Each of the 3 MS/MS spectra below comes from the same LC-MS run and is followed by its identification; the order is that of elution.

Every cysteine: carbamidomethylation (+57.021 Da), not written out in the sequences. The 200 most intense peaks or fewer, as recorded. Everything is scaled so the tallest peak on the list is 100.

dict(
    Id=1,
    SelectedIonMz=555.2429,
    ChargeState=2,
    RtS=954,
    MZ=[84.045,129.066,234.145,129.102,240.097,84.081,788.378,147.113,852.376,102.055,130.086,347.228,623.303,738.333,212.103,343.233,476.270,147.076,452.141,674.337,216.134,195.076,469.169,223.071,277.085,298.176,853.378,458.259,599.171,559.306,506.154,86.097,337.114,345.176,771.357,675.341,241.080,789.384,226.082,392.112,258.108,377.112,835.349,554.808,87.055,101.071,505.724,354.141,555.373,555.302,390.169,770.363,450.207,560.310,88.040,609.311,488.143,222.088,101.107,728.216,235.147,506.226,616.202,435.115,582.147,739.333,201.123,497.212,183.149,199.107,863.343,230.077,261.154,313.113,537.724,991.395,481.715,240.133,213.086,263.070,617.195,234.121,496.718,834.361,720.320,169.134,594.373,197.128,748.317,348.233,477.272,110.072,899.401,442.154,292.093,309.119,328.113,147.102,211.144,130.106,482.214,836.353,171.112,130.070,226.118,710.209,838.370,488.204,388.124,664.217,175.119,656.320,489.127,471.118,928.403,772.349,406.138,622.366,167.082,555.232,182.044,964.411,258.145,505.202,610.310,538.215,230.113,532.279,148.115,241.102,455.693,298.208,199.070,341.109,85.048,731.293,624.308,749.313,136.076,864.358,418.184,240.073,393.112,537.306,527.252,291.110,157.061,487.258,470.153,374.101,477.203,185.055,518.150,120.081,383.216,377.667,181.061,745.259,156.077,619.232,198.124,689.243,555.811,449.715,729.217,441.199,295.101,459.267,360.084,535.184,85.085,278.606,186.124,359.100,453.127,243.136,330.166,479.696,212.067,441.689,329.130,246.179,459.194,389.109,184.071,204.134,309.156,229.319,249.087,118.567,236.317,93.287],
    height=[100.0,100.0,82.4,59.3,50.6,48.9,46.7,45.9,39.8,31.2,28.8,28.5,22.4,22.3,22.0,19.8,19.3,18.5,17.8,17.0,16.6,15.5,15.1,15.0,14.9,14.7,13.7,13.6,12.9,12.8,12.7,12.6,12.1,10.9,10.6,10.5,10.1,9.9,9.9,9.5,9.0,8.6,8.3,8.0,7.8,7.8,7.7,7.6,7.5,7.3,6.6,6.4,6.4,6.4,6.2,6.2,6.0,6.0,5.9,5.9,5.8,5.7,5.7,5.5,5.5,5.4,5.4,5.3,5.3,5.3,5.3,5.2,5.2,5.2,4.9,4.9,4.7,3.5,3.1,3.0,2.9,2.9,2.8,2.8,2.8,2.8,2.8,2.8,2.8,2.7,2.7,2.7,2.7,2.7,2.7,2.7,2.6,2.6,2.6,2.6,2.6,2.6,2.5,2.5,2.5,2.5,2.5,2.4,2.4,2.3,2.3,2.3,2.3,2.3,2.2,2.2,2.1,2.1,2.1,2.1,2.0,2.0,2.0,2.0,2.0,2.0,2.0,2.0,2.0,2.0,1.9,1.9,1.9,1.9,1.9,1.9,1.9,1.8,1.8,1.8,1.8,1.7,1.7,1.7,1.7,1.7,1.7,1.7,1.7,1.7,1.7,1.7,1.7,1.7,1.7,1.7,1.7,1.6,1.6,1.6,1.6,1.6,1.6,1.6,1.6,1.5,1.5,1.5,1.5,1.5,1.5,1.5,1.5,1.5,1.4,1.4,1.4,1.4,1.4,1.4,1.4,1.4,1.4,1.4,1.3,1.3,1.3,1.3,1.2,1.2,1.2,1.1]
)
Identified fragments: y1 +K = 147.113, y2 +S = 234.145, y3 +L = 347.228, y4 +E = 476.270, y5 +M(+15.99) = 623.303, y6 +D = 738.333, y7 +N = 852.376, b2 +EQ = 258.108, y1-H2O = 129.102, y1-NH3 = 130.086, y2-H2O = 216.134, y4-H2O = 458.259, y5-CH4SO = 559.306, y6-CH4SO = 674.337, y6-H2O = 720.320, y7-CH4SO = 788.378, y7-H2O = 834.361, y7-NH3 = 835.349, y8-H2O++ = 481.715, b2-H2O = 240.097, b2-NH3 = 241.080, b3-H2O = 354.141, b4-H2O = 469.169, b4-NH3 = 470.153, b5-H2O = 616.202, a1 = 102.055, a2 = 230.113, internal ELS = 330.166, internal DM(+15.99)E-H2O = 374.101, internal NDM(+15.99) = 377.112, internal M(+15.99)EL = 390.169, internal DM(+15.99)E = 392.112, internal M(+15.99)ELS = 477.203, internal NDM(+15.99)E = 506.154, imm(E-H2O) = 84.045, imm(K-NH3) = 84.081, imm(L/I) = 86.097, imm(N) = 87.055, imm(D) = 88.040, imm(Q) = 101.071, imm(K) = 101.107, imm(E-H2O) isotope = 85.048, imm(K-NH3) isotope = 85.085, y1-H2O isotope = 130.106, y1 isotope = 148.115, y2 isotope = 235.147, b2-H2O isotope = 241.102, y3 isotope = 348.233, internal DM(+15.99)E isotope = 393.112, y4-H2O isotope = 459.267, y4 isotope = 477.272, y8-H2O++ isotope = 482.214, y5-CH4SO isotope = 560.310, y5 isotope = 624.308, y6-CH4SO isotope = 675.341, y6 isotope = 739.333, y7-CH4SO isotope = 789.384, y7-NH3 isotope = 836.353, y7 isotope = 853.378
Candidate: EQNDM(+15.99)ELSK
How sure: very high
Intensity explained: 60%
Observed mass: 1108.471 Da

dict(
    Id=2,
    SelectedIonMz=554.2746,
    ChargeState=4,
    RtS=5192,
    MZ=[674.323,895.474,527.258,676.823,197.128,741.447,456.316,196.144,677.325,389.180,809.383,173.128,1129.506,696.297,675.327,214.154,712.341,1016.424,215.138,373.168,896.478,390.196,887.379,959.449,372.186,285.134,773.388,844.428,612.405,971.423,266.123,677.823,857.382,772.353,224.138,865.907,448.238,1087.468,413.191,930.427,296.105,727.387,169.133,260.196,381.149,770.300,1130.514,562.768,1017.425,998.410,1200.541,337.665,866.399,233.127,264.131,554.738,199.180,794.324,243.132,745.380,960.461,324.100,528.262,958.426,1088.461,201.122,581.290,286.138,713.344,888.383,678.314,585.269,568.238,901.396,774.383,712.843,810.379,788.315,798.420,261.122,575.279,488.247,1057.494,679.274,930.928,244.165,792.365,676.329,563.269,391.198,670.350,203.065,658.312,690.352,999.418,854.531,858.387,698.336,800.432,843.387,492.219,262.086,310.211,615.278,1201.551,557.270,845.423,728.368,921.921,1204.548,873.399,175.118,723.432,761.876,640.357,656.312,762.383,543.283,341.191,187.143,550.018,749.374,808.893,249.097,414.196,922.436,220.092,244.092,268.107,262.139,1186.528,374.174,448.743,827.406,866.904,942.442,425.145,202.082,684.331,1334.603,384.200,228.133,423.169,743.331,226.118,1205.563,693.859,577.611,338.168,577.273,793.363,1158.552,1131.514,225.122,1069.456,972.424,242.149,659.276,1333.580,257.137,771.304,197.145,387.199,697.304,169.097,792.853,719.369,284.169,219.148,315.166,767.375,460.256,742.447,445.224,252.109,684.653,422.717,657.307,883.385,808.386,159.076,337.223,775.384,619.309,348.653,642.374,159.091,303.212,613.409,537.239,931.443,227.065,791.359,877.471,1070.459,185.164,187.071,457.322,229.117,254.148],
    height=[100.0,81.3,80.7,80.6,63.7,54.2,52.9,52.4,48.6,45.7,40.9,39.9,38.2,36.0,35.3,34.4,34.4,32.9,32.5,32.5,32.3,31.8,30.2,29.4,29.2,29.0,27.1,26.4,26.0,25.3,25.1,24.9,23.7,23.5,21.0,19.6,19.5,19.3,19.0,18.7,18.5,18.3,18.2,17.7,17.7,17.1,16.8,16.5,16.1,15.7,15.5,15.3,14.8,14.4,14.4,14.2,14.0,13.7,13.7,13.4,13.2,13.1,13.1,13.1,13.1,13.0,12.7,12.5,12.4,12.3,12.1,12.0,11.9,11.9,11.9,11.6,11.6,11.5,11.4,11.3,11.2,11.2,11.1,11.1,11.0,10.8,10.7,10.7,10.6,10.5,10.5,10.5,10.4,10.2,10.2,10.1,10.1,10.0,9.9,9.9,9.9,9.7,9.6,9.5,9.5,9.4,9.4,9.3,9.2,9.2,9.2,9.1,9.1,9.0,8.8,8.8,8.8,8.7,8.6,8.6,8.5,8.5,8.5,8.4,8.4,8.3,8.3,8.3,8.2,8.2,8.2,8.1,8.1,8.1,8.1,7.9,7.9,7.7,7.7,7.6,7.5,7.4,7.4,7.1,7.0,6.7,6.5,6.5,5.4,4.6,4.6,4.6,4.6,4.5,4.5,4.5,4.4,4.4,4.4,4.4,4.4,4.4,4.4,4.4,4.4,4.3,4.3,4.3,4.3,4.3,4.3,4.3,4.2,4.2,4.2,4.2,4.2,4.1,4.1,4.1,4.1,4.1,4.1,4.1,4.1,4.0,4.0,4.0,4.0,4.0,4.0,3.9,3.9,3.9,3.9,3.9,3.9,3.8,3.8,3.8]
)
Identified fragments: y2 +DK = 262.139, y3 +Q = 390.196, y4 +H = 527.258, y4++ = 264.131, y5 +F = 674.323, y5++ = 337.665, y6 +V = 773.388, y6++ = 387.199, y7 +A = 844.428, y7++ = 422.717, y8 +D = 959.449, y12++ = 693.859, y14++ +ND = 808.386, y15++ +D = 865.907, y15+++ = 577.611, y16++ +E = 930.427, y17+++ +L = 658.312, b2 +QI = 242.149, y3-H2O = 372.186, y3-NH3 = 373.168, y5-H2O = 656.312, y5-NH3 = 657.307, y7-NH3 = 827.406, y8-NH3 = 942.442, y15-NH3++ = 857.382, y16-NH3++ = 921.921, b2-H2O = 224.138, b2-NH3 = 225.122, b3-H2O = 337.223, b5-H2O = 581.290, b10-H2O++ = 562.768, b11-H2O++ = 619.309, b12-H2O++ = 676.823, b13-H2O++ = 712.341, b14-H2O++ = 761.876, a2 = 214.154, precursor-NH3++++ = 550.018, internal DAV = 286.138, internal HQD = 381.149, internal VFH = 384.200, internal FHQ = 413.191, y5++ isotope = 338.168, y3-NH3 isotope = 374.174, y3 isotope = 391.198, internal FHQ isotope = 414.196, y4 isotope = 528.262, b10-H2O++ isotope = 563.269, y5 isotope = 675.327, y5 2nd isotope = 676.329, b12-H2O++ isotope = 677.325, b12-H2O++ 2nd isotope = 677.823, b13-H2O++ isotope = 712.843, b13-H2O++ 2nd isotope = 713.344, b14-H2O++ isotope = 762.383, y16++ isotope = 930.928
Candidate: QILEDNDRGTIDAVFHQDK
How sure: very high
Intensity explained: 36%
Observed mass: 2213.069 Da

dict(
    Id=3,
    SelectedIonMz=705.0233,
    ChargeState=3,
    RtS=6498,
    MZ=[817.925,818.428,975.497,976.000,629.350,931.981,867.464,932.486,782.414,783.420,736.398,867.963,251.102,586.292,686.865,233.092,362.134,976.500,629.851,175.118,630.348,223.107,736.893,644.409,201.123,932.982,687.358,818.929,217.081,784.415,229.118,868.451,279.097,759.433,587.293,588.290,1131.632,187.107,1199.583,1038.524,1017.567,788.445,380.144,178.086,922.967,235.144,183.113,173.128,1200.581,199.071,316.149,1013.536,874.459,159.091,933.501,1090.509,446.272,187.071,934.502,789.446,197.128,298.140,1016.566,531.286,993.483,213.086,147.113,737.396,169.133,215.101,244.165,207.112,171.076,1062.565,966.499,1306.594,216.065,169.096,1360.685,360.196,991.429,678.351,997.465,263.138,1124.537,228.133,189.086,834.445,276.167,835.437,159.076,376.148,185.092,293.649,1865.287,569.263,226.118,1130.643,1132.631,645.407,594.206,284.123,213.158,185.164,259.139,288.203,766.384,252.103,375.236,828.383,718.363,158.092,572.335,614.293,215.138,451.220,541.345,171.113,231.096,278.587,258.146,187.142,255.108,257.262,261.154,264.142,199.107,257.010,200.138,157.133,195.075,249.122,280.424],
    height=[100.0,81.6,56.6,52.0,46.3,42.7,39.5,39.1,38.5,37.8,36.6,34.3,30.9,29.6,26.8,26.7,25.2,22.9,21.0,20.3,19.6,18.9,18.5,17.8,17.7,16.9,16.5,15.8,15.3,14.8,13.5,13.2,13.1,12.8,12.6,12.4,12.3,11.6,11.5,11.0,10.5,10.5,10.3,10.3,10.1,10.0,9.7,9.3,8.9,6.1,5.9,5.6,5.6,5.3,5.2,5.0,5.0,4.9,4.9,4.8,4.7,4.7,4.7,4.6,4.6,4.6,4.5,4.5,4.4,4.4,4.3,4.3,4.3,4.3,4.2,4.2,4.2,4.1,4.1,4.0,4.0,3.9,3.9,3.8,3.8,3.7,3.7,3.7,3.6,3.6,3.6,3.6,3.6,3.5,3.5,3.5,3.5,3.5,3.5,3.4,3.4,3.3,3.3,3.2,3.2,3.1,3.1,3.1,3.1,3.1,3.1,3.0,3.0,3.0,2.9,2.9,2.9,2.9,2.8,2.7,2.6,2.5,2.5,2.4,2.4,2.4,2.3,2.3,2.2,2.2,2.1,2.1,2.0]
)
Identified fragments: y1 +R = 175.118, y2 +T = 276.167, y3 +V = 375.236, y4 +A = 446.272, y6 +VV = 644.409, y7 +D = 759.433, y8 +D = 874.459, y10++ +LR = 572.335, y11++ +N = 629.350, y12++ +D = 686.865, y13++ +V = 736.398, y14++ +Y = 817.925, y15++ +V = 867.464, y16++ +E = 931.981, y17++ +S = 975.497, b2 +YS = 251.102, b3 +E = 380.144, y1-NH3 = 158.092, y2-NH3 = 259.139, y9-NH3 = 1013.536, y12-NH3++ = 678.351, y16-H2O++ = 922.967, y17-H2O++ = 966.499, b2-H2O = 233.092, b3-H2O = 362.134, a2 = 223.107, internal VA = 171.113, internal VT-CO = 173.128, internal VT-H2O = 183.113, internal VD-CO = 187.107, internal SE-CO = 189.086, internal SE-H2O = 199.071, internal NL-CO = 200.138, internal VT = 201.123, internal VD = 215.101, internal SE = 217.081, internal NL = 228.133, internal EV = 229.118, internal VY-CO = 235.144, internal VY = 263.138, internal SEV-H2O = 298.140, internal SEV = 316.149, b2 isotope = 252.103, y11++ isotope = 629.851, y11++ 2nd isotope = 630.348, y6 isotope = 645.407, y13++ isotope = 736.893, y13++ 2nd isotope = 737.396, y14++ isotope = 818.428, y14++ 2nd isotope = 818.929, y15++ isotope = 867.963, y16++ isotope = 932.486, y16++ 2nd isotope = 932.982, y17++ isotope = 976.000, y17++ 2nd isotope = 976.500
Candidate: YSEVYVDNLRDDVVAVTR
How sure: very high
Intensity explained: 68%
Observed mass: 2112.048 Da

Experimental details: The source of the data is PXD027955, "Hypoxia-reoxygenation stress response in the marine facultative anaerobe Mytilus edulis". Sample from Mytilus edulis. Experimental condition: material: digestive gland mitochondria; extract: phosphoprotein enrichment; treatment: hypoxia-reoxygenation (10 min anoxia, 15 min reoxygenation). The digesting enzyme was trypsin. Data were collected on Q Exactive.